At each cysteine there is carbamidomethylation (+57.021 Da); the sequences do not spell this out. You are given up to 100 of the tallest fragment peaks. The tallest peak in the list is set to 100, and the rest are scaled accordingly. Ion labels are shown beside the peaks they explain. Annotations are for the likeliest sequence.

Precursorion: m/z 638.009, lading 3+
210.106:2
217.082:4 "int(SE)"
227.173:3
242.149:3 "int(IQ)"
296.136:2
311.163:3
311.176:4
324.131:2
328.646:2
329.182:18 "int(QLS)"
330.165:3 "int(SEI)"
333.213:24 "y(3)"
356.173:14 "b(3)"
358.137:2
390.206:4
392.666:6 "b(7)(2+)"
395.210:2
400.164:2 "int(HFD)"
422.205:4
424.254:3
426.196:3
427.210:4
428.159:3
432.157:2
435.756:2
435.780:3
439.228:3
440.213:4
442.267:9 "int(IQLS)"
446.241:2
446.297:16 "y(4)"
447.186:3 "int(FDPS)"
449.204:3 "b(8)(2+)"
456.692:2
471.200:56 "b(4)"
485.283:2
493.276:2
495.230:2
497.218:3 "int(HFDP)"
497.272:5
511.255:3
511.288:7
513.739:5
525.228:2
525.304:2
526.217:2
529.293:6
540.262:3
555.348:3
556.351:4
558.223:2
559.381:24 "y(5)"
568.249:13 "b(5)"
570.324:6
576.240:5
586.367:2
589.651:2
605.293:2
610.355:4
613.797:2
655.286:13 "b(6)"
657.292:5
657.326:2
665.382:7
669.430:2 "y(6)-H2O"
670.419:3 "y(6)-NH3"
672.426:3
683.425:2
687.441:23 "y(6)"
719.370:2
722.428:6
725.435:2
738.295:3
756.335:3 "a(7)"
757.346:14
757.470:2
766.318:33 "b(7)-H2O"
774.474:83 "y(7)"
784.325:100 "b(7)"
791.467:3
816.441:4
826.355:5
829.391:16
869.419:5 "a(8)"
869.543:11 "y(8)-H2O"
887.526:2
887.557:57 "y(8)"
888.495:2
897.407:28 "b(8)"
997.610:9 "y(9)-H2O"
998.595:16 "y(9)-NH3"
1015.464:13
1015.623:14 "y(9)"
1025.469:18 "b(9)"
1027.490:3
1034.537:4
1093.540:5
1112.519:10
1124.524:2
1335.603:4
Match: AHFDPSEIQLSQLLSVK
Assignment confidence: 99%
Competing matches: none close
Cleavages seen: 12 of 16 | Protein: Biotin synthase (bioB, B8H640) | Protein's organism: Caulobacter vibrioides | Observed mass: 1911.005 Da

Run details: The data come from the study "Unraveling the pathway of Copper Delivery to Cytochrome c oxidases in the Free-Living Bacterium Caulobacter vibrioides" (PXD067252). Sampled organism(s): Caulobacter vibrioides NA1000. Digest: trypsin. Measurements were performed with timsTOF Pro as the instrument.